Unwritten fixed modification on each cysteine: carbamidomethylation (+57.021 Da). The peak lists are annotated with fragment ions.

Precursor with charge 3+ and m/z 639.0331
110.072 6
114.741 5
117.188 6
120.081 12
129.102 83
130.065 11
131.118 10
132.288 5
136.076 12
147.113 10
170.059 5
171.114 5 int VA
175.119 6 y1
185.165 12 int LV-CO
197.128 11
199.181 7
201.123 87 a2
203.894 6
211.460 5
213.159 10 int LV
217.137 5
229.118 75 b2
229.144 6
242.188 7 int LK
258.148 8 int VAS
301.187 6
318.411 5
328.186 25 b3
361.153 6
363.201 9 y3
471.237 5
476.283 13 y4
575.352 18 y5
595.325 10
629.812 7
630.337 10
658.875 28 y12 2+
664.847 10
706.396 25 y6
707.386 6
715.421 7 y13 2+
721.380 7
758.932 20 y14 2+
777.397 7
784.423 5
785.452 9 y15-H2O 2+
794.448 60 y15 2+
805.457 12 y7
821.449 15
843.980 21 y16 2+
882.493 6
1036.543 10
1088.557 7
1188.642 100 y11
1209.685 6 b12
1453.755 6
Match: DLVASLKPGTQVMVLSTR, high, 90%
Mods: none | Calculated monoisotopic mass: 1914.0608 Da | Share of listed intensity explained: 63% | Bond coverage: 12 of 17 | Protein: Sec1 family domain-containing protein 2 (Scfd2, Q8BTY8) | Protein positions: 644-661 | Protein's organism: Mus musculus | Neutral mass: 1914.077 Da | Residues the ladder does not order: D1-L2, P8-Q11, S16-T17

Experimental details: Material from Mus musculus was analysed. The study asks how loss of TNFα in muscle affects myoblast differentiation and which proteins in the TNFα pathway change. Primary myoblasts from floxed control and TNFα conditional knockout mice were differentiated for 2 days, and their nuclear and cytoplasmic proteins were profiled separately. Conditions of this sample: material: primary myoblasts; genotype: floxed control (Tnf flox); time: 2 days differentiation; extract: cytoplasmic protein fraction. Digestion enzyme: trypsin. The peptide ions were fragmented by HCD; the mass spectrometer was Orbitrap Exploris 480.